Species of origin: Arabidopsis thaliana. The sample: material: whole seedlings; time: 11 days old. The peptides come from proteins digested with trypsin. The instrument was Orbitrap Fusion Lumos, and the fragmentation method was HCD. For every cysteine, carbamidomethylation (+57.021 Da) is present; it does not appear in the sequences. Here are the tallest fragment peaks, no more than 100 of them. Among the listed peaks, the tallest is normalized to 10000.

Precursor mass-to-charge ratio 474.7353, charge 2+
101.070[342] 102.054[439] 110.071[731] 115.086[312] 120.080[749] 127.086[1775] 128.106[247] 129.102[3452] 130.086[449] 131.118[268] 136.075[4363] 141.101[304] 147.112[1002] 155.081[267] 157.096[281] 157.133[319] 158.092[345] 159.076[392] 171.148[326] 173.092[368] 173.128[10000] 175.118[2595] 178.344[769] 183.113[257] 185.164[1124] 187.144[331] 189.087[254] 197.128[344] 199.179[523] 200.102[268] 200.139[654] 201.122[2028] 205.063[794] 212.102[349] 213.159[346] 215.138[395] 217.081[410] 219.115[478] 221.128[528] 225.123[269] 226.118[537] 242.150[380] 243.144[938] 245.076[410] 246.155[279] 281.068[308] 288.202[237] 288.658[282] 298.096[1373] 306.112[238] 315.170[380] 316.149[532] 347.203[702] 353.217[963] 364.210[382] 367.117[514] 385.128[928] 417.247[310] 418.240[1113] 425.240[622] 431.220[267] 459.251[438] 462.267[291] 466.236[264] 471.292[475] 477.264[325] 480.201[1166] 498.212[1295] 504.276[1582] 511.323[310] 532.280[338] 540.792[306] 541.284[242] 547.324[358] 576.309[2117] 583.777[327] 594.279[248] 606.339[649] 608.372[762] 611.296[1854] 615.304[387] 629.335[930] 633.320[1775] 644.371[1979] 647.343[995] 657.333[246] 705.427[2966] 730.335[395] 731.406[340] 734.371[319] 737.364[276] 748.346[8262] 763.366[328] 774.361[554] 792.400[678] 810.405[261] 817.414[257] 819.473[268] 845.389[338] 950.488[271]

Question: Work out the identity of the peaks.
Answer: {"y1 +R": 175.118, "y3 +LE": 417.247, "y4 +S": 504.276, "y5 +E": 633.320, "y6 +D": 748.346, "y7^2 +I": 431.220, "b2 +SI": 201.122, "b3 +D": 316.149, "b7": 774.361, "y1-NH3": 158.092, "y5-H2O": 615.304, "y6-H2O": 730.335, "b2-H2O": 183.113, "a2": 173.128, "immonium E": 102.054}

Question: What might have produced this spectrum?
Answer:
* SIDESLER [high, 99%]

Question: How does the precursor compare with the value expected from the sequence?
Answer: The theoretical value, m/z 474.7353, yields a relative error of +0.1 ppm.

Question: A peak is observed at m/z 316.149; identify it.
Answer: The annotation at m/z 316.149 is b3, which stands for the first 3 residues (SID), charge 1+.